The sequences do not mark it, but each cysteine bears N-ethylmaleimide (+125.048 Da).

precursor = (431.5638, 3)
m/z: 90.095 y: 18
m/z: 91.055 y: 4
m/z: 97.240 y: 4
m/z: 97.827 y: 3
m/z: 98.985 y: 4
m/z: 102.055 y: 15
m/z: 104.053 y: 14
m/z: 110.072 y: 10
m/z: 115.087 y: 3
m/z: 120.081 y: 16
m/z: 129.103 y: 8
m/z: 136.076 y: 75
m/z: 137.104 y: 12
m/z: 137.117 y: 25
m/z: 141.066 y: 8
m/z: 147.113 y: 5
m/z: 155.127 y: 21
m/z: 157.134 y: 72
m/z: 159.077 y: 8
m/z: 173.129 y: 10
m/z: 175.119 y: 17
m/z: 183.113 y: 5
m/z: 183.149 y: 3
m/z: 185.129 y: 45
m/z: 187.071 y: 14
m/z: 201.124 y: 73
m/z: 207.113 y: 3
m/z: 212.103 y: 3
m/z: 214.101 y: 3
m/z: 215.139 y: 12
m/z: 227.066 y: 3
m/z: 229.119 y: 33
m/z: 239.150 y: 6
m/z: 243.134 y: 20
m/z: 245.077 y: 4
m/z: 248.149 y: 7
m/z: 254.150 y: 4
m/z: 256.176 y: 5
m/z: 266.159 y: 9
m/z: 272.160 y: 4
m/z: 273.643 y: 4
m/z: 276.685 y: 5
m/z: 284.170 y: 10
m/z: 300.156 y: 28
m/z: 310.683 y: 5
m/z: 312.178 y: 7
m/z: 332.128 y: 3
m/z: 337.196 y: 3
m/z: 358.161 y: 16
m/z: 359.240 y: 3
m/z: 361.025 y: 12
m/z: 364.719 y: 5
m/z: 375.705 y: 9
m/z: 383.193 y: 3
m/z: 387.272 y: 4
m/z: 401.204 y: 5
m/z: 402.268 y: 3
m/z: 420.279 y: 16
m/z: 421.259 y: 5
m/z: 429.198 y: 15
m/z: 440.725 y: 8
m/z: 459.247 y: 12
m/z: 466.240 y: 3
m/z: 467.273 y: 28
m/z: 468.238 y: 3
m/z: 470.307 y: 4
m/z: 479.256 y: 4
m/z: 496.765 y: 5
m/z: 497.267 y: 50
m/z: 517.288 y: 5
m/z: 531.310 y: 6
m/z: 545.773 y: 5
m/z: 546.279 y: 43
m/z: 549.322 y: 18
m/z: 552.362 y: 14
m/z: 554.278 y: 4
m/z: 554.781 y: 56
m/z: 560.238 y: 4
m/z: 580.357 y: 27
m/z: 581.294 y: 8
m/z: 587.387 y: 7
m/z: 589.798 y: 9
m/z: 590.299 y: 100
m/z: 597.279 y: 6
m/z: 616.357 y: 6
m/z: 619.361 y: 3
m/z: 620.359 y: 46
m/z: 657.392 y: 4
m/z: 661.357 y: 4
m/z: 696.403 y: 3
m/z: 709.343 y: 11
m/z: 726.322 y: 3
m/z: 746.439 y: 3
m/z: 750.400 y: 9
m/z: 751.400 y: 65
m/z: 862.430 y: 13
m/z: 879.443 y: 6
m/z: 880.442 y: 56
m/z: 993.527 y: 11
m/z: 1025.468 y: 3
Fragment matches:
* 155.13 = y1 +K[Label:13C(6)15N(2)]
* 284.17 = y2 +E
* 420.28 = y3 +K[Label:13C(6)15N(2)]
* 549.32 = y4 +E
* 620.36 = y5 +A
* 310.68 = y5 2+
* 751.40 = y6 +M
* 880.44 = y7 +E
* 440.73 = y7 2+
* 993.53 = y8 +L
* 497.27 = y8 2+
* 554.78 = y9 2+ +D
* 590.30 = y10 2+ +A
* 185.13 = b2 +IA
* 300.16 = b3 +D
* 137.12 = y1-H2O
* 266.16 = y2-H2O
* 402.27 = y3-H2O
* 531.31 = y4-H2O
* 862.43 = y7-H2O
* 545.77 = y9-H2O 2+
* 581.29 = y10-H2O 2+
* 157.13 = a2
* 272.16 = a3
* 159.08 = int(AD-CO)
* 187.07 = int(AD)
* 201.12 = int(DL-CO)
* 215.14 = int(LE-CO)
* 229.12 = int(DL)
* 243.13 = int(LE)
* 332.13 = int(EMA)
* 337.20 = int(AEK[Label:13C(6)15N(2)])
* 358.16 = int(DLE)
* 429.20 = int(ADLE)
* 466.24 = int(AEK[Label:13C(6)15N(2)]E)
* 468.24 = int(MAEK[Label:13C(6)15N(2)])
* 102.06 = immonium E
* 104.05 = immonium M
Possible identities: {"IADLEMAEK[Label:13C(6)15N(2)]EK[Label:13C(6)15N(2)]": "99%"}
Elemental formula: C42[13C]12H93N9[15N]4O20S
Theoretical neutral mass: 1291.6665 Da
Precursor mass error: +2.4 ppm
Explained intensity: 63%
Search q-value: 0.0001
Source protein: T-complex protein 1 subunit beta (CCT2, Q9W392)
Protein positions: 264-274
Protein's organism: Drosophila melanogaster
Neutral mass: 1291.670 Da

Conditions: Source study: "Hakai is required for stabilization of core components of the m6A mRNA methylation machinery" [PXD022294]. Sample from Drosophila melanogaster. Experimental condition: strain: S2R+; material: cells; silac mix: Hakai knockdown (heavy) vs lacZ control knockdown (light), forward. Peptides were generated by digestion with trypsin. MS2 spectra: HCD, acquired on Q Exactive Plus.